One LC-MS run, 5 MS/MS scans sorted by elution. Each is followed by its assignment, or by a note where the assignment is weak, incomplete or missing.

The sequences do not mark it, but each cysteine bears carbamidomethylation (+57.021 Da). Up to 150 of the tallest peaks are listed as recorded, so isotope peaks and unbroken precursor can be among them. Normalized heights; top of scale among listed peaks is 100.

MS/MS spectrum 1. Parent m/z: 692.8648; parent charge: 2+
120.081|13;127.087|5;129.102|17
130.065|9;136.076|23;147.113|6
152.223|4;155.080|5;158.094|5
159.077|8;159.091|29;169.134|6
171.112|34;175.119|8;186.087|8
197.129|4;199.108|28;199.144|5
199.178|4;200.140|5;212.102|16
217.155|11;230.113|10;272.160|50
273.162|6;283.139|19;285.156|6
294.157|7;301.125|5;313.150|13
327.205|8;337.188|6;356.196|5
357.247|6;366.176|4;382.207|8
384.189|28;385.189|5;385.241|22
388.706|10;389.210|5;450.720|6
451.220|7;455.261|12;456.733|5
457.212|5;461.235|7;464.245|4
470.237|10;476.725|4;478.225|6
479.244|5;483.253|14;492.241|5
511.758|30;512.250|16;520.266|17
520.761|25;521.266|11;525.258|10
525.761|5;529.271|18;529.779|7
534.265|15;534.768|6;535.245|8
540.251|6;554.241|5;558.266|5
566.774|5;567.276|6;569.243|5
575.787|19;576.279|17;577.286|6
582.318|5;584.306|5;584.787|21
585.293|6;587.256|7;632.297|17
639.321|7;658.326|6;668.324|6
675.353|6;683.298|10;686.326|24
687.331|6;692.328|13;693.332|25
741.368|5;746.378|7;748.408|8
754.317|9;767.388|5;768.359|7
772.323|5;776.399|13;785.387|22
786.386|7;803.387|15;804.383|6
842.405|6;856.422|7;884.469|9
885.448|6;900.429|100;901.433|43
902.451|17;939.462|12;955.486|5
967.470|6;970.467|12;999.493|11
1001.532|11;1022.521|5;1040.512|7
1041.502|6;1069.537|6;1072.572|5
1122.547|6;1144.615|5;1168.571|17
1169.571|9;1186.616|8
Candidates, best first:
1) TPNAVVGHYTQVV, confident
Modified residues: none
Precursor error: +0.3 ppm
Precursor neutral mass: 1383.715 Da
Order taken from the database: T1-P2
Explained peaks: 136.076: imm(Y), 171.112: a2, 199.108: b2, 199.144: y2-18, 217.155: y2, 283.139: int(PNA), 285.156: a3, 294.157: int(VGH), 313.150: b3, 366.176: b4-18, 382.207: int(PNAV), 384.189: b4, 385.189: b4 13C, 388.706: b8^2, 389.210: b8^2 13C, 455.261: a5, 461.235: b9-18^2, 470.237: b9^2, 483.253: b5, 492.241: int(YTQV), 511.758: b10-18^2, 512.250: b10-17^2, 520.761: b10^2, 521.266: b10^2 13C, 575.787: b11-18^2, 576.279: b11-17^2, 582.318: b6, 584.787: b11^2, 585.293: b11^2 13C, 746.378: y6, 748.408: a8, 776.399: b8, 785.387: y7-18, 786.386: y7-18 13C, 803.387: y7, 884.469: y8-18, 885.448: y8-17, 939.462: b9, 1001.532: y9, 1022.521: b10-18, 1040.512: b10, 1072.572: y10, 1168.571: b11, 1169.571: b11 13C, 1186.616: y11

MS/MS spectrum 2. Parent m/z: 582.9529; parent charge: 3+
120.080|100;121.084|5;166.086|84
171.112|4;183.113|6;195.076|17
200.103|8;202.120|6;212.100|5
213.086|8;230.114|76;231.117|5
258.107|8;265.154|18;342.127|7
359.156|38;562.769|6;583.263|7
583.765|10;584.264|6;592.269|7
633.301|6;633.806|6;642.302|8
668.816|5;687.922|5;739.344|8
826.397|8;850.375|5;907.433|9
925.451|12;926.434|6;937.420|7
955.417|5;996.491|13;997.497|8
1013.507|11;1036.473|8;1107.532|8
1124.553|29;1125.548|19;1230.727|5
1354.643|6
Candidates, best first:
1) TQEPTQQHFSVAQVF, probable
Modified residues: none
Precursor error: -0.2 ppm
Precursor neutral mass: 1745.837 Da
Order taken from the database: T1-Q2, P4-V11
Explained peaks: 120.080: imm(F), 121.084: imm(F) 13C, 166.086: y1, 171.112: int(VA), 200.103: int(AQ), 202.120: a2, 212.100: b2-18, 213.086: b2-17, 230.114: b2, 231.117: b2 13C, 258.107: int(QE), 265.154: y2, 342.127: b3-17, 359.156: b3, 633.301: b11-18^2, 633.806: b11-18^2 13C, 642.302: b11^2, 668.816: b12-18^2, 1354.643: b12

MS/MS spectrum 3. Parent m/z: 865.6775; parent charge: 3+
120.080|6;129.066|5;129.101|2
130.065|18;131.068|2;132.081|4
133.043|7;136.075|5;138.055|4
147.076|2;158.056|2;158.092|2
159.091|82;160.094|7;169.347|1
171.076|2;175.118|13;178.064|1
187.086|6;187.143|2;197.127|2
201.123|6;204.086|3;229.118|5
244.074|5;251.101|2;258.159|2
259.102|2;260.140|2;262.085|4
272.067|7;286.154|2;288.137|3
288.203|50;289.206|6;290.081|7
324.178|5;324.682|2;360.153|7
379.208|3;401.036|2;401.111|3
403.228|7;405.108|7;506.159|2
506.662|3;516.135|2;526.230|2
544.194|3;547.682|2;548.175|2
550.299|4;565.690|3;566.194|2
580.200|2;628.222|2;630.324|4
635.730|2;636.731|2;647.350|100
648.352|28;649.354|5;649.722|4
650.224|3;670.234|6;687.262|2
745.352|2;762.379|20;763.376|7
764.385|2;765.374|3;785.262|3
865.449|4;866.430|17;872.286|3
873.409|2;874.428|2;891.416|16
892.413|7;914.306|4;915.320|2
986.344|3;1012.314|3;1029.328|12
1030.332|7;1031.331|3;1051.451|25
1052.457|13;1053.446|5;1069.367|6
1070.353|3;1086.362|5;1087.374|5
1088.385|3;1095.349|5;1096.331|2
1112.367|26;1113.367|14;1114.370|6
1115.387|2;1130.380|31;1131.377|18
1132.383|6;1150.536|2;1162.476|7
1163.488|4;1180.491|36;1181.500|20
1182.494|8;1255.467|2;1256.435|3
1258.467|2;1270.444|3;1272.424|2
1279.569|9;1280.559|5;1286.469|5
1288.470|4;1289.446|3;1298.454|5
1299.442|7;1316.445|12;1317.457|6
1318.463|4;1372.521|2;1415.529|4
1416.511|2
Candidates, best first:
1) (carb)-NTCNHDEDTWVECEDPFDLR, likely
Precursor neutral mass: 2594.011 Da
Explained peaks: 120.080: imm(F), 133.043: imm(C(cam)), 158.056: b1, 158.092: y1-17, 159.091: imm(W), 160.094: imm(W) 13C, 175.118: y1, 201.123: int(VE-28), 229.118: int(VE), 244.074: int(TC-18), 258.159: int(WV-28), 259.102: b2, 262.085: int(TC), 272.067: int(EC-18), 286.154: int(WV), 288.203: y2, 289.206: y2 13C, 290.081: int(EC), 324.178: y5^2, 324.682: y5^2 13C, 360.153: int(DPF), 403.228: y3, 405.108: int(CED), 506.159: b8-18^2, 506.662: b8-17^2, 526.230: y8^2, 550.299: y4, 565.690: b9^2, 566.194: b9^2 13C, 630.324: y5-17, 647.350: y5, 648.352: y5 13C, 649.354: y5 13C2, 649.722: b10-18^2, 650.224: b10-18^2 13C, 670.234: b5, 745.352: y6-17, 762.379: y6, 763.376: y6 13C, 764.385: y6 13C2, 785.262: b6, 873.409: y7-18, 891.416: y7, 892.413: y7 13C, 914.306: b7, 1012.314: b8-17, 1029.328: b8, 1030.332: b8 13C, 1031.331: b8 13C2, 1051.451: y8, 1052.457: y8 13C, 1112.367: b9-18, 1113.367: b9-18 13C, 1114.370: b9-18 13C2, 1130.380: b9, 1131.377: b9 13C, 1132.383: b9 13C2, 1162.476: y9-18, 1163.488: y9-18 13C, 1180.491: y9, 1181.500: y9 13C, 1182.494: y9 13C2, 1279.569: y10, 1288.470: a10, 1298.454: b10-18, 1299.442: b10-17, 1316.445: b10, 1317.457: b10 13C, 1318.463: b10 13C2, 1415.529: b11

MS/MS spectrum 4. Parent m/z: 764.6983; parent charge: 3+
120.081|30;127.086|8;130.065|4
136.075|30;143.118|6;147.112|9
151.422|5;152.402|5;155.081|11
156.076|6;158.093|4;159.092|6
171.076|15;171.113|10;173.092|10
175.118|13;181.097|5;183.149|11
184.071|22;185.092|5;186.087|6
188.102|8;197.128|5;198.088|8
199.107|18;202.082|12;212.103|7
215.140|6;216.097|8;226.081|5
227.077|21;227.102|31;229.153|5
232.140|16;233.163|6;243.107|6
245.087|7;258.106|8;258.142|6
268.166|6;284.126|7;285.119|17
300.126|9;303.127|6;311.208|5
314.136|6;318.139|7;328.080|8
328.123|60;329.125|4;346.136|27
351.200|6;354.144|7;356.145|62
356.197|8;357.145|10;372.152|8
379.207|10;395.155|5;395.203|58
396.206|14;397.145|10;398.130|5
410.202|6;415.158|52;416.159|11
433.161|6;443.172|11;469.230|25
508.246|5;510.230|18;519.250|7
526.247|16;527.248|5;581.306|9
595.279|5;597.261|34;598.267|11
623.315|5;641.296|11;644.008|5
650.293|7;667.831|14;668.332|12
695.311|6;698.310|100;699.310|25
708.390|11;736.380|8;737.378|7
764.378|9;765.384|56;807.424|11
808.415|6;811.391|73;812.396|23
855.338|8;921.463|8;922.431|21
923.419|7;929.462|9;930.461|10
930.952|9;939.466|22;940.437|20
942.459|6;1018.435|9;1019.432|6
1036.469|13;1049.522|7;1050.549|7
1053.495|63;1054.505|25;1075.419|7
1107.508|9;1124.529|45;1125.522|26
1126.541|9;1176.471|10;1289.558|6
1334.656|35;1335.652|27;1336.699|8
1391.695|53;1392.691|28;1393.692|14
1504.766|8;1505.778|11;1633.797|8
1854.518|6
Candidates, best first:
1) (carb)-SNTSPEELGPLANQLTSDYGR, probable
Modified residues: carbamylation on the N-terminus
Precursor error: +2.8 ppm
Precursor neutral mass: 2291.073 Da
Order taken from the database: S1-N2, P5-E6, P10-L11
Explained peaks: 127.086: int(GP-28), 136.075: imm(Y), 143.118: int(LG-28), 155.081: int(GP), 158.093: y1-17, 171.113: int(LG), 175.118: y1, 185.092: int(SP), 186.087: int(AN), 188.102: int(NT-28), 197.128: int(LT-18), 198.088: int(NT-18), 199.107: int(PE-28), 215.140: int(LT), 216.097: int(NT), 227.077: b2-18, 227.102: int(PE), 232.140: y2, 243.107: int(NQ), 245.087: b2, 268.166: int(LGP), 285.119: int(NTS-18), 303.127: int(NTS), 314.136: int(SPE), 318.139: a3, 328.123: b3-18, 329.125: b3-18 13C, 346.136: b3, 356.145: int(PEE), 357.145: int(PEE) 13C, 395.203: y3, 396.206: y3 13C, 415.158: b4-18, 416.159: b4-18 13C, 433.161: b4, 469.230: int(PEEL), 510.230: y4, 526.247: int(PEELG), 527.248: int(PEELG) 13C, 597.261: y5, 598.267: y5 13C, 667.831: y12^2, 668.332: y12^2 13C, 698.310: y6, 699.310: y6 13C, 808.415: y15-18^2, 811.391: y7, 812.396: y7 13C, 921.463: y17-18^2, 922.431: y8-17, 930.461: y17^2, 939.466: y8, 1036.469: y9-17, 1053.495: y9, 1054.505: y9 13C, 1107.508: y10-17, 1124.529: y10, 1334.656: y12, 1335.652: y12 13C, 1391.695: y13, 1392.691: y13 13C, 1393.692: y13 13C2, 1504.766: y14, 1505.778: y14 13C, 1633.797: y15

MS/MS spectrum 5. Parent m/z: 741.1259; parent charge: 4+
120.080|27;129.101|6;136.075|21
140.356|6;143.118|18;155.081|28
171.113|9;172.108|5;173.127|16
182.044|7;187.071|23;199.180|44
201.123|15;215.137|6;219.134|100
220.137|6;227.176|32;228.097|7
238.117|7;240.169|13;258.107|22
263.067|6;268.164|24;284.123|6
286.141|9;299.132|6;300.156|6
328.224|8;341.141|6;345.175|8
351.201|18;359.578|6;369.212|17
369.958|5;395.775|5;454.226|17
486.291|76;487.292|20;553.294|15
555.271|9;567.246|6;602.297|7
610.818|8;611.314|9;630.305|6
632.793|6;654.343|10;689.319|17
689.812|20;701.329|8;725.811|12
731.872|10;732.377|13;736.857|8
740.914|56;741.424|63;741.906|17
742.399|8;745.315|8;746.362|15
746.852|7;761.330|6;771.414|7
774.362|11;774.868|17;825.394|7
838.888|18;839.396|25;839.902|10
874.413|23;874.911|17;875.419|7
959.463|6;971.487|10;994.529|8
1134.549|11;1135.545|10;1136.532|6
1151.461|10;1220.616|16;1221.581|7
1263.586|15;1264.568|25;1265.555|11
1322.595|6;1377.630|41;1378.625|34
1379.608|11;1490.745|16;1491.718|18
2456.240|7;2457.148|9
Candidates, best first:
1) ILTVEDHYYEGGIGEAVSSAVVGEPGITV, probable
Modified residues: none
Precursor error: +3.0 ppm
Precursor neutral mass: 2960.474 Da
Order taken from the database: V4-Y8, I13-G14, V17-V21, V22-E24, P25-I27, T28-V29
Explained peaks: 136.075: imm(Y), 143.118: int(GI-28), 155.081: int(PG), 171.113: int(GI), 187.071: int(EG), 199.180: a2, 201.123: y2-18, 215.137: int(LT), 219.134: y2, 220.137: y2 13C, 227.176: b2, 258.107: int(GEA), 268.164: int(PGI), 284.123: int(GEP), 286.141: int(VGE), 300.156: int(IGE), 328.224: b3, 345.175: int(AVSS), 369.212: int(PGIT), 486.291: y5, 487.292: y5 13C, 654.343: y7-18, 689.319: b12^2, 736.857: p-17^4, 771.414: y8, 774.362: b14^2, 774.868: b14^2 13C, 838.888: b15^2, 839.396: b15^2 13C, 839.902: b15^2 13C2, 874.413: b16^2, 874.911: b16^2 13C, 875.419: b16^2 13C2, 971.487: b8, 1134.549: b9, 1135.545: b9 13C, 1263.586: b10, 1377.630: b12, 1378.625: b12 13C

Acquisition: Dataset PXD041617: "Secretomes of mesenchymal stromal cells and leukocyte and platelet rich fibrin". The biological source of the sample is Homo sapiens. Conditions of this sample: material: L-PRF conditioned medium; extract: conditioned medium, 3 kDa ultrafiltration. Proteins were cut into peptides with trypsin. Instrument and fragmentation method: LTQ Orbitrap Elite, HCD.